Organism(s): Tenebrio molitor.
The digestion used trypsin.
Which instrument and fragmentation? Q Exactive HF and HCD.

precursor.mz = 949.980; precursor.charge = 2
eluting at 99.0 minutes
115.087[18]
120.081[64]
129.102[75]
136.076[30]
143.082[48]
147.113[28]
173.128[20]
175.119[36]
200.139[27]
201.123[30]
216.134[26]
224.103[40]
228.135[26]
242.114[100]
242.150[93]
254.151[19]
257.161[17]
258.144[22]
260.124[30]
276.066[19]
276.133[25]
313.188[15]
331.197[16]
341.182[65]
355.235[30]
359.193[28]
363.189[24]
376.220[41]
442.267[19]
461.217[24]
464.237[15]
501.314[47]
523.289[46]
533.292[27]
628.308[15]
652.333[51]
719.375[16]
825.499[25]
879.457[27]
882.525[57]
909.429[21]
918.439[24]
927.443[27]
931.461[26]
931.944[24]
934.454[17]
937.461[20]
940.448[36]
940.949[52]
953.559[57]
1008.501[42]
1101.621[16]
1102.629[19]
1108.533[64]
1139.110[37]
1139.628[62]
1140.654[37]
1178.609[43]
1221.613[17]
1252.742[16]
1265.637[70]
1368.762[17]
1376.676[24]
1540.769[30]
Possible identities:
#1 ASTVFQSGIENIEFTQK 0.99
PTMs: none; Formula: C84H131N21O29; Matched intensity: 37%; Backbone bonds with an ion: 10 of 16; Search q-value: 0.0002; Protein: Uncharacterized protein (GEV33_009477, A0A8J6HF62); Taxon: Tenebrio molitor; Observed mass: 1897.945 Da; Order not shown by the fragments: A1-T3, F5-Q6, G8-I9, N11-I12, T15-Q16
Ion assignments: 120.081 is immonium F; 129.102 is y_1-H2O; 147.113 is y_1; 242.114 is b_3-H2O; 257.161 is y_2-H2O; 258.144 is y_2-NH3; 260.124 is b_3; 331.197 is a_4; 341.182 is b_4-H2O; 359.193 is b_4; 376.220 is y_3; 523.289 is y_4; 652.333 is y_5; 879.457 is y_7; 1008.501 is y_8; 1178.609 is y_10; 1265.637 is y_11; 1376.676 is b_13; 1540.769 is y_13